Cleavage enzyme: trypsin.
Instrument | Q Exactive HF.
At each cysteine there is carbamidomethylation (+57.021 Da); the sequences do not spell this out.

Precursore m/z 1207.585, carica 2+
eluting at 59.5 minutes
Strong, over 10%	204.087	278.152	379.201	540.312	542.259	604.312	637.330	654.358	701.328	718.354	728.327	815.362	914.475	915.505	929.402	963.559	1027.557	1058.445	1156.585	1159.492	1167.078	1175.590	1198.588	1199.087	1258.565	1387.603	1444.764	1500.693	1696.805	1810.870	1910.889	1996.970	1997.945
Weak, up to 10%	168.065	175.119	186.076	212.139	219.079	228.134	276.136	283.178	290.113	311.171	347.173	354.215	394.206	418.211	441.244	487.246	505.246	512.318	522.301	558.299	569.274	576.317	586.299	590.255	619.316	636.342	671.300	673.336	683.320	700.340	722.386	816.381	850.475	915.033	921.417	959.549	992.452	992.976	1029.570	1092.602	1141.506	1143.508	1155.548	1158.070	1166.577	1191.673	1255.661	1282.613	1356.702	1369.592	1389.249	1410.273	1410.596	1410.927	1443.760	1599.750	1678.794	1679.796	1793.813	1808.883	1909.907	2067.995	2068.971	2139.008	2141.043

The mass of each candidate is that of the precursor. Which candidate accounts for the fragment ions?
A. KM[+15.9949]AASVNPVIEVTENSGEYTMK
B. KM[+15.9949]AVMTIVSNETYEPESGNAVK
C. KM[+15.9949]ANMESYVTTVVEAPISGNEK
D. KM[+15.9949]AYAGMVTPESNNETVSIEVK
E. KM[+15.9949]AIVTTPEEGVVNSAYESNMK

A. Matched b and y ions: 30 for A, 5 for B, 7 for C, 4 for D and 6 for E.

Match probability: 0.99
Peak labels: 278.152 [y2]; 379.201 [y3]; 542.259 [y4]; 671.300 [y5]; 728.327 [y6]; 815.362 [y7]; 929.402 [y8]; 1058.445 [y9]; 1159.492 [y10]; 1258.565 [y11]; 1387.603 [y12]; 1500.693 [y13]; 1599.750 [y14]; 1696.805 [y15]; 1810.870 [y16]; 1909.907 [y17]; 1996.970 [y18]; 2067.995 [y19]; 2139.008 [y20]; 276.136 [b2]; 347.173 [b3]; 418.211 [b4]; 505.246 [b5]; 604.312 [b6]; 718.354 [b7]; 914.475 [b9]; 1027.557 [b10]; 1156.585 [b11]; 1255.661 [b12]; 1356.702 [b13]; 1369.592 [y12-H2O]; 1678.794 [y15-H2O]; 1679.796 [y15-NH3]; 1793.813 [y16-NH3]; 212.139 [b2-CH4SO]; 283.178 [b3-CH4SO]; 354.215 [b4-CH4SO]; 441.244 [b5-CH4SO]; 540.312 [b6-CH4SO]; 586.299 [b6-H2O]; 654.358 [b7-CH4SO]; 700.340 [b7-H2O]; 701.328 [b7-NH3]; 850.475 [b9-CH4SO]; 963.559 [b10-CH4SO]; 1092.602 [b11-CH4SO]; 1191.673 [b12-CH4SO]; 576.317 [a6]; 1198.588 [parent-H2O++]; 1199.087 [parent-NH3++]; 219.079 [int. M[+15.9949]A]; 311.171 [int. VNP]